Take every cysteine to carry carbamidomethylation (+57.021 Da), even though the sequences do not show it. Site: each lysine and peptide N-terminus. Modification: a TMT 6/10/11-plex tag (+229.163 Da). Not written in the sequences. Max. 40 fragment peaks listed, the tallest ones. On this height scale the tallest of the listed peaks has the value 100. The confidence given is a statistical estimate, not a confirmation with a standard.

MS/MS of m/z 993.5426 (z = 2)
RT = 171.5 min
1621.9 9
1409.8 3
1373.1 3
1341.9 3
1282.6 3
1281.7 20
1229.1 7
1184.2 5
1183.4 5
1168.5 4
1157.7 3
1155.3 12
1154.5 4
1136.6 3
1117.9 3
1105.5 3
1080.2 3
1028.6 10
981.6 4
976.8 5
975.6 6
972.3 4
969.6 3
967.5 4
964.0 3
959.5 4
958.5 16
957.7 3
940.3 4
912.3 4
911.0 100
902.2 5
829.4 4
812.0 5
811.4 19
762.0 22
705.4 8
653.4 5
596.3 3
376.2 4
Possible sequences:
  ASPESQEPLIQLVQAF [0.90]
PTMs: only the fixed ones | Formula: C87[13C]4H145N20[15N]O28 | Calculated monoisotopic mass: 1985.0672 Da | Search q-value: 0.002 | Protein match: Nucleoporin NUP188 (NUP188, Q5SRE5) | Organism: Homo sapiens | Precursor neutral mass: 1985.071 Da | Termini: one end was not made by the enzyme | Stretches of unproven order: A1-Q6, P8-L9, L12-V13, Q14-F16
Matched peaks: b10 = 1281.7; b6-H2O = 811.4; b7 = 958.5; y9 = 1028.6; b13 = 1621.9; y6 = 705.4; b9 = 1168.5; b6 = 829.4; b7 13C = 959.5; b10 13C = 1282.6; y10 = 1157.7; b11 = 1409.8; b4-H2O = 596.3

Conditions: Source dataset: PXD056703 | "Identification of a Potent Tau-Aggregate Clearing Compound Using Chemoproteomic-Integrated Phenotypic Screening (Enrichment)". Organism(s): Homo sapiens. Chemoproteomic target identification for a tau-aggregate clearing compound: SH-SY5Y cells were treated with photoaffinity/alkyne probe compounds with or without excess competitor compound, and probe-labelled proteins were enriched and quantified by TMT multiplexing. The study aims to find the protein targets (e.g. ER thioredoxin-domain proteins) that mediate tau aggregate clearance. The sample: strain: SH-SY5Y; material: cell lysate; extract: streptavidin enrichment of probe-labelled proteins. Proteins were cut into peptides with trypsin. Recorded with CID fragmentation (instrument: Orbitrap Fusion Lumos). Fragment tolerance: 0.5 m/z.